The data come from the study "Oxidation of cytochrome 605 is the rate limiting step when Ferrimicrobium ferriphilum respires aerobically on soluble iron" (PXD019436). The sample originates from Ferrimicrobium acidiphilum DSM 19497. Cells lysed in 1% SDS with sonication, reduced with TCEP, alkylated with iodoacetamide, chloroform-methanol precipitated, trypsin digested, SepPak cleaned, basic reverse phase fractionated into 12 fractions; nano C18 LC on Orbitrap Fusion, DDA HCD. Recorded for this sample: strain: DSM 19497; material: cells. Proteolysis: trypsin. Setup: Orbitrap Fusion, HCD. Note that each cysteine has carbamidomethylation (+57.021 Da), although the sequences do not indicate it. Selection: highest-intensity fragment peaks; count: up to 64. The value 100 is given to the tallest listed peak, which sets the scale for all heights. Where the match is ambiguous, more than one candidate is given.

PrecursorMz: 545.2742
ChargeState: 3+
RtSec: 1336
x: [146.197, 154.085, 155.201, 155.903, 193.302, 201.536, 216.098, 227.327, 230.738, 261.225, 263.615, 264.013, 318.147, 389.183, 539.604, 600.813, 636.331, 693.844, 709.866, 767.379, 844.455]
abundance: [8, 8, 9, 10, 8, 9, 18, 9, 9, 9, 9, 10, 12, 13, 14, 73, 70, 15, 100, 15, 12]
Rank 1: TNFALNEEHKQFR (fairly high, 90%)
Modifications: none
Chemical formula: C72H108N22O22
Calculated mass: 1632.8009 Da
Explained intensity: 62%
Bonds covered: 3 of 12
From protein: Acyl-CoA dehydrogenase (acdA3, A0A0D8FWK1)
Protein positions: 22-34
Measured neutral mass: 1632.801 Da
Specificity: one end was not made by the enzyme
Residues whose order the peaks leave open: T1-N2, L5-R13
Fragment assignments: 709.866 [y11(2+)] | 600.813 [y9(2+)] | 636.331 [y10(2+)] | 216.098 [b2] | 539.604 [p-NH3(3+)]